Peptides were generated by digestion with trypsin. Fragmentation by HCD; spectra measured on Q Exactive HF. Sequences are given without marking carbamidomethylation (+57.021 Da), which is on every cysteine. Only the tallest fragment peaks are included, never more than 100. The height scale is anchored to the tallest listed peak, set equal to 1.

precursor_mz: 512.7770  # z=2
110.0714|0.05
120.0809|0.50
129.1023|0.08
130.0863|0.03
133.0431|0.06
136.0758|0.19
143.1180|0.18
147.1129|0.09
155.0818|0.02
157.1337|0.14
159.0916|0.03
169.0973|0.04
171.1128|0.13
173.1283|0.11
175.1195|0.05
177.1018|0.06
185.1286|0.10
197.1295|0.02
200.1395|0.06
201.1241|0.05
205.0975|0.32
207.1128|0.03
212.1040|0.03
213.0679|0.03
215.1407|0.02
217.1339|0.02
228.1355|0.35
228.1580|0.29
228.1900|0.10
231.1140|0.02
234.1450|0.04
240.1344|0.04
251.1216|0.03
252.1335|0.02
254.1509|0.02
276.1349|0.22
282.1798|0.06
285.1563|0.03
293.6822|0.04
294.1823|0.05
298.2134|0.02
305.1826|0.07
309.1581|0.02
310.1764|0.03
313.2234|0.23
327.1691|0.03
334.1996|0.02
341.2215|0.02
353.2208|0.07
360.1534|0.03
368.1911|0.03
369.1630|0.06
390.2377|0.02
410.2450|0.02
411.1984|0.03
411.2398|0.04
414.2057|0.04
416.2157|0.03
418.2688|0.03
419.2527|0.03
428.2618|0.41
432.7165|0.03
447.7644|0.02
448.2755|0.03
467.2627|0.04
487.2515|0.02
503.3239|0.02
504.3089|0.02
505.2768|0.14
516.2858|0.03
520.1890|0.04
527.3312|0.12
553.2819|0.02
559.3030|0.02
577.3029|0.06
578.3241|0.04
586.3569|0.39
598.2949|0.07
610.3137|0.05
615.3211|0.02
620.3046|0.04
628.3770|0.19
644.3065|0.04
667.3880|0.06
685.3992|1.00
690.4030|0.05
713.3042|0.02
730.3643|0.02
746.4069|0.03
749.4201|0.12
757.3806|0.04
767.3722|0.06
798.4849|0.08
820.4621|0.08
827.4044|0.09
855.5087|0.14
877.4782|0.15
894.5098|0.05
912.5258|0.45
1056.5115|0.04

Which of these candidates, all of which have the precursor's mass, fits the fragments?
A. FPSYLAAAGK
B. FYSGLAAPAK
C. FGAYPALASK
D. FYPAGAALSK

Option C: FGAYPALASK. Matched b and y ions by option: 2 for A, 2 for B, 11 for C and 4 for D.

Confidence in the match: 99%
Peak identities: imm(F) (120.0809), y1-H2O (129.1023), y1-NH3 (130.0863), imm(Y) (136.0758), y1 (147.1129), a2 (177.1018), b2 (205.0975), y2 (234.1450), b3 (276.1349), internal PAL (282.1798), y6^2+ (293.6822), y3 (305.1826), internal PALA (353.2208), y4 (418.2688), y6 (586.3569), y7 (749.4201), y8 (820.4621), y9 (877.4782)